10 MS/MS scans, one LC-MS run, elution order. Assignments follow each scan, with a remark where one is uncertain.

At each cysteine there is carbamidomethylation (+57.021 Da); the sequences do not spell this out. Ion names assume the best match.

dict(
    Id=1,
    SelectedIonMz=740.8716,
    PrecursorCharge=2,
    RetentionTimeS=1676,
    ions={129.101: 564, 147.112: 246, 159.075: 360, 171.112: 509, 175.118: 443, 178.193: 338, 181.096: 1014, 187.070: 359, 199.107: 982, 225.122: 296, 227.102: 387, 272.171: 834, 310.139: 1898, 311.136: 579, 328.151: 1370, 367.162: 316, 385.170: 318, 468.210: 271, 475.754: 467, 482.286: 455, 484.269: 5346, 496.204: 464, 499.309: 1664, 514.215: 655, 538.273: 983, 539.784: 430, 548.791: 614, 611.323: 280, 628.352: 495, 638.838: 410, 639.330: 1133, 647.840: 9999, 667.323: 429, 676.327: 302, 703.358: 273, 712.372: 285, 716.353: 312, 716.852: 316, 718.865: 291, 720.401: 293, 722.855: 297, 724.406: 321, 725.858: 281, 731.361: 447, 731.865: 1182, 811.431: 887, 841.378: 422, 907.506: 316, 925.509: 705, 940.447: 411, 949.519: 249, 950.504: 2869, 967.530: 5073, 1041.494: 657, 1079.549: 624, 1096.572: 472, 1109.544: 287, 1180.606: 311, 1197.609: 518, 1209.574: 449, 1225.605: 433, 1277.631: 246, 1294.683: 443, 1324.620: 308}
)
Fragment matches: 175.118 is y1, 272.171 is y2, 499.309 is y4, 628.352 is y5, 967.530 is y8, 484.269 is y8++, 1096.572 is y9, 548.791 is y9++, 1197.609 is y10, 1294.683 is y11, 647.840 is y11++, 187.070 is b2, 385.170 is b4, 514.215 is b5, 1209.574 is b11, 482.286 is y4-NH3, 611.323 is y5-NH3, 724.406 is y6-NH3, 949.519 is y8-H2O, 950.504 is y8-NH3, 475.754 is y8-NH3++, 1079.549 is y9-NH3, 539.784 is y9-H2O++, 1180.606 is y10-NH3, 1277.631 is y11-NH3, 638.838 is y11-H2O++, 639.330 is y11-NH3++, 703.358 is y12-H2O++, 367.162 is b4-H2O, 496.204 is b5-H2O, 159.075 is a2, 731.865 is prec-H2O++, 171.112 is internal-PT-CO, 181.096 is internal-PT-H2O, 199.107 is internal-PT, 227.102 is internal-EP, 310.139 is internal-EPT-H2O, 328.151 is internal-EPT, 667.323 is internal-PTEPEI
Peptide call: GEPTEPEIEARPR
Assignment confidence: very strong
Competing matches: -
Mods: none | Calculated monoisotopic mass: 1479.7318 Da | Bond coverage: 8 of 12
Further peaks fit a co-eluting peptide: QQALTVSTDPEHR (2+, m/z 741.37): 538.273 is y4, 841.378 is y7, 940.447 is y8, 1041.494 is y9

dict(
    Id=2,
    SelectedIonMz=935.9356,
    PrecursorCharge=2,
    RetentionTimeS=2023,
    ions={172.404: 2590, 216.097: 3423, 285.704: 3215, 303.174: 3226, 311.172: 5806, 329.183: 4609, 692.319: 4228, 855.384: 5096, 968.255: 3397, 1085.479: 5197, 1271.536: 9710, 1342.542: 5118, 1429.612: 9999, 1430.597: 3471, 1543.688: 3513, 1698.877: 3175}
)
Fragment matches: 692.319 is y6, 855.384 is y7, 1085.479 is y9, 1271.536 is y11, 1429.612 is y13, 329.183 is b3, 311.172 is b3-H2O, 216.097 is internal-SQ
Peptide call: LSQISAGETEYNTQDSK
Assignment confidence: strong
Competing matches: -
Mods: none | Calculated monoisotopic mass: 1869.8592 Da | Bond coverage: 6 of 16

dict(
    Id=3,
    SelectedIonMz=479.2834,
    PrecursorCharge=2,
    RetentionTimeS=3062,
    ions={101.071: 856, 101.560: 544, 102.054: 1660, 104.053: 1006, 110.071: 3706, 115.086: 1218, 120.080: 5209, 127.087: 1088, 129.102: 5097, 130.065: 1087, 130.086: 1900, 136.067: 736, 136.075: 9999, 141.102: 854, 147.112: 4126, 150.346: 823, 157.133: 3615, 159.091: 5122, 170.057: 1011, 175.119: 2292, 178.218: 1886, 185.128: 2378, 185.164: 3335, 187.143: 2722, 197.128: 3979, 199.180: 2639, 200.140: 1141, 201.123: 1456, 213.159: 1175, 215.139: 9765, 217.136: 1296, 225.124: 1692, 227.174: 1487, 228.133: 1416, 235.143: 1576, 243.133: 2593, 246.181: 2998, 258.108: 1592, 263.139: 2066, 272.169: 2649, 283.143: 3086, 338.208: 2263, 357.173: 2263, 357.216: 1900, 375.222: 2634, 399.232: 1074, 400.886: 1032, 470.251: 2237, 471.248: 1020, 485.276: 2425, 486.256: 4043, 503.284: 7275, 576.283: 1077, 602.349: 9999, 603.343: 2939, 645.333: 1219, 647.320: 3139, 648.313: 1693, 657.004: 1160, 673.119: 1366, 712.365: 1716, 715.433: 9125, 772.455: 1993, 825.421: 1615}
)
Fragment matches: 147.112 is y1, 246.181 is y2, 375.222 is y3, 503.284 is y4, 602.349 is y5, 715.433 is y6, 243.133 is b2, 129.102 is y1-H2O, 130.086 is y1-NH3, 357.216 is y3-H2O, 485.276 is y4-H2O, 486.256 is y4-NH3, 225.124 is b2-H2O, 338.208 is b3-H2O, 102.054 is a1, 215.139 is a2, 101.071 is imm Q
Peptide call: ELLVQEVK
Assignment confidence: very strong
Competing matches: -
Mods: none | Calculated monoisotopic mass: 956.5542 Da | Bond coverage: 6 of 7

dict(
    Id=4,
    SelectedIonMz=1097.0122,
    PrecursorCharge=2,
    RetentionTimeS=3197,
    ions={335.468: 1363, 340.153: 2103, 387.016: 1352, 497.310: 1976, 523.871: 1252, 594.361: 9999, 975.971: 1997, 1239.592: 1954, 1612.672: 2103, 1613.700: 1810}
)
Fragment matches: 497.310 is y5, 594.361 is y6, 1239.592 is y13, 975.971 is y19++, 340.153 is b3
Peptide call: (ac)-AEPLKEEDGEDGSAEPPGPVK
Assignment confidence: strong
Competing matches: -
Mods: acetylation on the N-terminus | Calculated monoisotopic mass: 2192.0121 Da | Bond coverage: 5 of 20

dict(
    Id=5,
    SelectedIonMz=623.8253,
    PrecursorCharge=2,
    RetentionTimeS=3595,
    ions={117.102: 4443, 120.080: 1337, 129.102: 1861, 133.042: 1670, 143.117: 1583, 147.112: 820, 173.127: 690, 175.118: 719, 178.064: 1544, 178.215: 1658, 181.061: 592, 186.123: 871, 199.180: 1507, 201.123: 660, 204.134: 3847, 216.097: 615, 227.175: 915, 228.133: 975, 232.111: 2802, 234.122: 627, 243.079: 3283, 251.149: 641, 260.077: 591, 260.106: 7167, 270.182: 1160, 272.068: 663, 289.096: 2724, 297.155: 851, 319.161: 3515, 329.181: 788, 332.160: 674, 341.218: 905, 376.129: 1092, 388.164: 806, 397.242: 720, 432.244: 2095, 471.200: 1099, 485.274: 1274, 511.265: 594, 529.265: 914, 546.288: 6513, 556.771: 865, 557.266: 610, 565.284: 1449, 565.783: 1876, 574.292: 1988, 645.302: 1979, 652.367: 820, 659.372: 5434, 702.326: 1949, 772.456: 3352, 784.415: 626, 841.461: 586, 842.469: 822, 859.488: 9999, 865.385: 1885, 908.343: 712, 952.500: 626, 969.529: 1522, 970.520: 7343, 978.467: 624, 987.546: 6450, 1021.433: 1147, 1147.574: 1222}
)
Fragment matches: 147.112 is y1, 204.134 is y2, 319.161 is y3, 432.244 is y4, 546.288 is y5, 659.372 is y6, 772.456 is y7, 859.488 is y8, 987.546 is y9, 1147.574 is y10, 574.292 is y10++, 260.106 is b2, 388.164 is b3, 129.102 is y1-H2O, 186.123 is y2-H2O, 529.265 is y5-NH3, 969.529 is y9-H2O, 970.520 is y9-NH3, 485.274 is y9-H2O++, 565.284 is y10-H2O++, 565.783 is y10-NH3++, 232.111 is a2, 173.127 is internal-SL-CO, 199.180 is internal-LI-CO, 201.123 is internal-SL, 216.097 is internal-QS, 227.175 is internal-LI, 228.133 is internal-IN, 289.096 is internal-CQ, 329.181 is internal-QSL, 341.218 is internal-LIN, 376.129 is internal-CQS, 133.042 is imm C(cam)
Peptide call: VCQSLINLDGK
Assignment confidence: very strong
Competing matches: -
Mods: only the fixed ones | Calculated monoisotopic mass: 1245.6387 Da | Bond coverage: 10 of 10

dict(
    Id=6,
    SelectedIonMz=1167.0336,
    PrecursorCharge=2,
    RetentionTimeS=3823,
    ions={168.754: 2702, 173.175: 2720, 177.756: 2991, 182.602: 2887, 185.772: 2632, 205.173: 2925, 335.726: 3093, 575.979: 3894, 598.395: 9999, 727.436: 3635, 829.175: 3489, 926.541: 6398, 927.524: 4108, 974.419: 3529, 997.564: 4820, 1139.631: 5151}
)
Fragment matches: 598.395 is y5, 727.436 is y6, 926.541 is y8, 997.564 is y9, 1139.631 is y11
Peptide call: SDVEESDSSEEAAAAQEPLQLK
Assignment confidence: weak
Competing matches: -

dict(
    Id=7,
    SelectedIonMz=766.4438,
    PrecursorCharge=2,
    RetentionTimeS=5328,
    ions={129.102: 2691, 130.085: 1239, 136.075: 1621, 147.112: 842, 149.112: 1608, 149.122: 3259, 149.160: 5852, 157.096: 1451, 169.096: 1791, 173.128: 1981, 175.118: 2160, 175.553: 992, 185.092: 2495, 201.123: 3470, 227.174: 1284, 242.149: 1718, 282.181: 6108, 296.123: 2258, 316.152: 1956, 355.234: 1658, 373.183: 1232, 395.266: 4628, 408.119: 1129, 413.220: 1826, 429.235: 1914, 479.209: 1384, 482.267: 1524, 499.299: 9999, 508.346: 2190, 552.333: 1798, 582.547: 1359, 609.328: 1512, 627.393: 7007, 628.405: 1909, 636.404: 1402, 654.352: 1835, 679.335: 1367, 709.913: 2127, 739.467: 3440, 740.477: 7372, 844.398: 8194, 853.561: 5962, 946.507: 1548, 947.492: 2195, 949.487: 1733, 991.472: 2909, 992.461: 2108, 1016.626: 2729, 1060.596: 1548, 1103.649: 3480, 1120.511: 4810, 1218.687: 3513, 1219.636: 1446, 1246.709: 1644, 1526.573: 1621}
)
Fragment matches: 175.118 is y1, 499.299 is y4, 627.393 is y5, 740.477 is y6, 853.561 is y7, 1016.626 is y8, 1103.649 is y9, 552.333 is y9++, 1218.687 is y10, 709.913 is y12++, 201.123 is b2, 429.235 is b4, 679.335 is b6, 482.267 is y4-NH3, 173.128 is a2, 316.152 is internal-SLD, 136.075 is imm Y
Peptide call: LSLDSYLLKPVQR
Assignment confidence: very strong
Competing matches: -
Mods: none | Calculated monoisotopic mass: 1530.8770 Da | Bond coverage: 10 of 12

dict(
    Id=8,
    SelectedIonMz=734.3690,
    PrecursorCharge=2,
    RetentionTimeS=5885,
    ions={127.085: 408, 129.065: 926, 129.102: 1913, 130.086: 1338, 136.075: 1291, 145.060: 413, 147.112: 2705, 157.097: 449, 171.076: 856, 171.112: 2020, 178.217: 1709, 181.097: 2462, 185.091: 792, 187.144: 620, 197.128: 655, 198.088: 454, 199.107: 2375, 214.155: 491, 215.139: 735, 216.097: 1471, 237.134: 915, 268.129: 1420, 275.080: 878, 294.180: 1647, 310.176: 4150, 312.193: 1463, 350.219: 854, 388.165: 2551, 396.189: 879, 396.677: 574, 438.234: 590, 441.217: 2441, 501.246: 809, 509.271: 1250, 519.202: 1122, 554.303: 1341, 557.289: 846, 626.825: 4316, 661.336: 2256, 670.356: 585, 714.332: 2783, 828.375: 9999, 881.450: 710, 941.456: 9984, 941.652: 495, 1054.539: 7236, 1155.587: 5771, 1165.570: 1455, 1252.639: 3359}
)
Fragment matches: 147.112 is y1, 310.176 is y2, 441.217 is y3, 554.303 is y4, 714.332 is y5, 828.375 is y6, 941.456 is y7, 1054.539 is y8, 1155.587 is y9, 1252.639 is y10, 626.825 is y10++, 129.065 is b2, 216.097 is b3, 129.102 is y1-H2O, 130.086 is y1-NH3, 661.336 is y11-H2O++, 198.088 is b3-H2O, 396.189 is b5-H2O, 509.271 is b6-H2O, 145.060 is internal-GS, 157.097 is internal-SP-CO, 171.112 is internal-PT-CO, 181.097 is internal-PT-H2O, 185.091 is internal-SP, 187.144 is internal-TL-CO, 197.128 is internal-TL-H2O, 199.107 is internal-PT, 215.139 is internal-TL, 275.080 is internal-NC, 294.180 is internal-PTL-H2O, 312.193 is internal-PTL, 388.165 is internal-LNC, 501.246 is internal-LLNC, 519.202 is internal-NCLM, 136.075 is imm Y
Peptide call: AGSPTLLNCLMYK
Assignment confidence: very strong
Competing matches: -
Mods: only the fixed ones | Calculated monoisotopic mass: 1466.7262 Da | Bond coverage: 11 of 12

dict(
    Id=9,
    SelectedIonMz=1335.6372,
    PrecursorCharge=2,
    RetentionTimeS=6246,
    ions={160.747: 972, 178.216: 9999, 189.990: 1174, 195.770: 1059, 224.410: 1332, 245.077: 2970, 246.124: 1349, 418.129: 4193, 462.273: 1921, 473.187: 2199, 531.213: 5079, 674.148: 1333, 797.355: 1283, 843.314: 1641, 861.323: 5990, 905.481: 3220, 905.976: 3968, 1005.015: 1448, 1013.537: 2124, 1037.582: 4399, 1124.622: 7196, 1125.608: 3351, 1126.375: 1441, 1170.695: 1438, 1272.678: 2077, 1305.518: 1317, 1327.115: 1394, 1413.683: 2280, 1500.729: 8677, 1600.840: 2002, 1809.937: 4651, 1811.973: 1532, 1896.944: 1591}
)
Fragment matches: 462.273 is y4, 1037.582 is y9, 1124.622 is y10, 1500.729 is y14, 1809.937 is y17, 905.481 is y17++, 1896.944 is y18, 418.129 is b3, 531.213 is b4, 861.323 is b7, 843.314 is b7-H2O, 1327.115 is prec-NH3++, 245.077 is internal-ED, 473.187 is internal-EDLD, 905.976 is y17++ isotope
Peptide call: (ac)-MEDLDQSPLVSSSDSPPRPQPAFK
Assignment confidence: strong
Competing matches: -
Mods: acetylation on the N-terminus | Calculated monoisotopic mass: 2669.2643 Da | Bond coverage: 8 of 23

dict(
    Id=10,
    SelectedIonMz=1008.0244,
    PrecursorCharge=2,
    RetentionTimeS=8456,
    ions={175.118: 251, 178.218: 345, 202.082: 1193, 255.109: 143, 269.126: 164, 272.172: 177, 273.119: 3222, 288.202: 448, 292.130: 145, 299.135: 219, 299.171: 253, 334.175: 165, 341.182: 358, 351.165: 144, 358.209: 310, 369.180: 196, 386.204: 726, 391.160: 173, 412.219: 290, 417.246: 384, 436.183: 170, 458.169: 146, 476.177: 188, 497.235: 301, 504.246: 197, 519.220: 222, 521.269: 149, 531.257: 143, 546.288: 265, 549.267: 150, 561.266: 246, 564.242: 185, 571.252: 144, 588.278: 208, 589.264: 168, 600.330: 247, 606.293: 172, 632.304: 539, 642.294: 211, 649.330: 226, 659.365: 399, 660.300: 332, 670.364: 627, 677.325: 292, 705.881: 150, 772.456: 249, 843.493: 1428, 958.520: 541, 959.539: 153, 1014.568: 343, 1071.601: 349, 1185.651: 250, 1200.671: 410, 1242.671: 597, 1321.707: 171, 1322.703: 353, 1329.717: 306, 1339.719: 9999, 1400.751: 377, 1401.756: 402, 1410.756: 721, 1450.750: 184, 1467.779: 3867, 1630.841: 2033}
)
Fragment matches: 175.118 is y1, 272.172 is y2, 600.330 is y5, 1014.568 is y9, 1200.671 is y11, 1329.717 is y12, 1400.751 is y13, 1401.756 is y13 isotope
Peptide call: ELDSGLAESVSTLIWAAPR
Assignment confidence: strong
Competing matches: -
Mods: none | Calculated monoisotopic mass: 2014.0371 Da | Bond coverage: 7 of 18

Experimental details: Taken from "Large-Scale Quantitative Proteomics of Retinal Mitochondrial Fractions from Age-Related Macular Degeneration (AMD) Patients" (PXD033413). This one is from Homo sapiens. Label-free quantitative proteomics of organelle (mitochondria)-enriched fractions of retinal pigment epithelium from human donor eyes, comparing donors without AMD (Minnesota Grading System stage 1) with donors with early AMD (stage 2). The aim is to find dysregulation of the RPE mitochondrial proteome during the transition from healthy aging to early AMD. Experimental condition: material: retinal pigment epithelium, organelle-enriched fraction; clinical group: no AMD (Minnesota Grading System stage 1). Protein digestion was performed with trypsin. Which instrument? Orbitrap Fusion Lumos.